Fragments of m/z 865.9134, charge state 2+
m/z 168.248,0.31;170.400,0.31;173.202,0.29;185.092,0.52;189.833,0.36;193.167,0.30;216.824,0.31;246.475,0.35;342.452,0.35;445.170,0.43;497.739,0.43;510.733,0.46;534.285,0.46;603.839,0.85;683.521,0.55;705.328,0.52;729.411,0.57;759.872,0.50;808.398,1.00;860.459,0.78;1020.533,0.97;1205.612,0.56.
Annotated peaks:
  534.285 y5
  1020.533 y10
  1205.612 y12
  759.872 y15^2+
  808.398 y16^2+
  185.092 a2
Peptide candidates:
#1 DPPSEANSIQSANATTK	high
Mass error: +0.2 ppm; Backbone bonds with an ion: 5 of 16; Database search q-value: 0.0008; From protein: RING1 and YY1-binding protein (Rybp, Q8CCI5); Residues: 120-136; Measured neutral mass: 1729.812 Da; Order not fixed by the main ion series: P3-E5, A6-N7, S8-A12, N13-K17

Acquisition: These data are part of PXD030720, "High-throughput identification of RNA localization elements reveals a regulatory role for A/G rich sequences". Sample source (organism): Mus musculus. Desthiobiotinylated in vitro transcribed RNA probes on streptavidin beads incubated with differentiated CAD or N2a cell lysate; eluates TCA-precipitated, microwave-assisted trypsin digestion; nanoAcquity UPLC with Q Exactive, HCD; MaxQuant label-free. Conditions of this sample: material: RNA pull-down eluate from differentiated neuronal cell lysate; extract: desthiobiotinylated RNA affinity purification. The digesting enzyme was trypsin. Data were collected on Q Exactive HF. Charge deconvolution was applied to those fragments whose charge was readable.